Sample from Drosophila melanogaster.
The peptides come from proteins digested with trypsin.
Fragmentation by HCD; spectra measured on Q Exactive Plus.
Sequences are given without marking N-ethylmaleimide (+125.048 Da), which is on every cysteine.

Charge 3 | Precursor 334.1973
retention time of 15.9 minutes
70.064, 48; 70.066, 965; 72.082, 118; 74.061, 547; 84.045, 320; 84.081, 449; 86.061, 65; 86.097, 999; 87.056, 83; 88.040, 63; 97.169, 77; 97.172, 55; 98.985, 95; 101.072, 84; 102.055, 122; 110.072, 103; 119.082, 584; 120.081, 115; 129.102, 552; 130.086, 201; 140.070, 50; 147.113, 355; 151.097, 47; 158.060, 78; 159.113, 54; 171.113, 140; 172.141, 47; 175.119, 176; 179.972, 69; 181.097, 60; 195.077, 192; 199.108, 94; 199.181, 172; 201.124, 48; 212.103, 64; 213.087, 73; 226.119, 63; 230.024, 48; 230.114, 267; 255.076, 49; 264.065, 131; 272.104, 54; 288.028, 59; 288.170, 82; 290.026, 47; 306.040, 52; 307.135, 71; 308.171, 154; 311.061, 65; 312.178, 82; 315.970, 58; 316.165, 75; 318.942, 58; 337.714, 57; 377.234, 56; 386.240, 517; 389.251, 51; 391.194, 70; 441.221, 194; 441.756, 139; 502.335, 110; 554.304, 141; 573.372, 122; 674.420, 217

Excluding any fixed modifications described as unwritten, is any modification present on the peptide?
No.

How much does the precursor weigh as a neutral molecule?
999.570 Da, i.e. (m/z − 1.00728) × 3.

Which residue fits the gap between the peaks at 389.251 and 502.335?
The residue mass of leucine or isoleucine (L/I) is 113.084, which matches the gap of 113.084.

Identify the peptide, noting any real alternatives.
{"TQPTALNKK": "99%"}

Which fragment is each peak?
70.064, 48 [?]; 70.066, 965 [imm. P]; 72.082, 118 [?]; 74.061, 547 [y1++]; 84.045, 320 [imm. Q-NH3]; 84.081, 449 [imm. K-NH3]; 86.061, 65 [?]; 86.097, 999 [imm. L/I]; 87.056, 83 [imm. N]; 88.040, 63 [?]; 97.169, 77 [?]; 97.172, 55 [?]; 98.985, 95 [?]; 101.072, 84 [imm. Q]; 102.055, 122 [?]; 110.072, 103 [?]; 119.082, 584 [?]; 120.081, 115 [?]; 129.102, 552 [y1-H2O]; 130.086, 201 [y1-NH3]; 140.070, 50 [?]; 147.113, 355 [y1]; 151.097, 47 [?]; 158.060, 78 [?]; 159.113, 54 [?]; 171.113, 140 [internal-PT-CO]; 172.141, 47 [?]; 175.119, 176 [?]; 179.972, 69 [?]; 181.097, 60 [internal-PT-H2O]; 195.077, 192 [?]; 199.108, 94 [internal-PT]; 199.181, 172 [?]; 201.124, 48 [?]; 212.103, 64 [b2-H2O]; 213.087, 73 [b2-NH3]; 226.119, 63 [internal-QP]; 230.024, 48 [?]; 230.114, 267 [b2]; 255.076, 49 [?]; 264.065, 131 [?]; 272.104, 54 [?]; 288.028, 59 [?]; 288.170, 82 [?]; 290.026, 47 [?]; 306.040, 52 [?]; 307.135, 71 [?]; 308.171, 154 [?]; 311.061, 65 [?]; 312.178, 82 [?]; 315.970, 58 [?]; 316.165, 75 [?]; 318.942, 58 [?]; 337.714, 57 [y6++]; 377.234, 56 [y7-H2O++]; 386.240, 517 [y7++]; 389.251, 51 [y3]; 391.194, 70 [?]; 441.221, 194 [?]; 441.756, 139 [y8-NH3++]; 502.335, 110 [y4]; 554.304, 141 [?]; 573.372, 122 [y5]; 674.420, 217 [y6]

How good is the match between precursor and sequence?
Expected m/z 334.1977; deviation -1.2 ppm.